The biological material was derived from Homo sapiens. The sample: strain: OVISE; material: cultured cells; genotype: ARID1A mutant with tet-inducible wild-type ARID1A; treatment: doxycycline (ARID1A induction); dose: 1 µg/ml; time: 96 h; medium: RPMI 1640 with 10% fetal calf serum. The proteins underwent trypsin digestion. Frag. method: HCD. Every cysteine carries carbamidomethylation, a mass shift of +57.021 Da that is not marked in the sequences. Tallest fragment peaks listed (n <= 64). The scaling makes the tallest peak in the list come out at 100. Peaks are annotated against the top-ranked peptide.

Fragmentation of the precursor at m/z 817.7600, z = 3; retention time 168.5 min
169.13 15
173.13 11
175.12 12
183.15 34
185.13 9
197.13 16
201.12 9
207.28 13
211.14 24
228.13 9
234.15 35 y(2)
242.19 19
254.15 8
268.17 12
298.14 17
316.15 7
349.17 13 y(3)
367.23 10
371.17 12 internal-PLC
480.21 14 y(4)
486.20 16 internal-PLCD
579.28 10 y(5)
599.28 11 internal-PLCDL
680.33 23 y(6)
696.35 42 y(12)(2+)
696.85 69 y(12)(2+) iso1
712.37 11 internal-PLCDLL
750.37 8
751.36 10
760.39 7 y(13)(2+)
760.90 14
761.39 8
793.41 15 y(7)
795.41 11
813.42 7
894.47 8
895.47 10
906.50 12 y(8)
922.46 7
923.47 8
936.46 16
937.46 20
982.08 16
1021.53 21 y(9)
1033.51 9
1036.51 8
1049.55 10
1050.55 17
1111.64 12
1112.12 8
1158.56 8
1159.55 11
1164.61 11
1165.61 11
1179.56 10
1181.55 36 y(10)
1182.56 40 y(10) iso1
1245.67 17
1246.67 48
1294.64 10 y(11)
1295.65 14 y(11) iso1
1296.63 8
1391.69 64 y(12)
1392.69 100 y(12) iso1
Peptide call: (ac)-YLVALGCIKPLCDLLTVMDSK
Confidence: 99%
Next best: n/a
Modifications: acetylation on the N-terminus; Formula: C109H183N25O32S3; Calculated mass: 2450.2623 Da; Precursor error: -1.7 ppm; Share of listed intensity explained: 51%; Bond coverage: 12 of 20; Protein: Importin subunit alpha-6 (KPNA5, O15131); Residues: 419-439; Organism: Homo sapiens; Residues whose order the peaks leave open: Y1-I8, S20-K21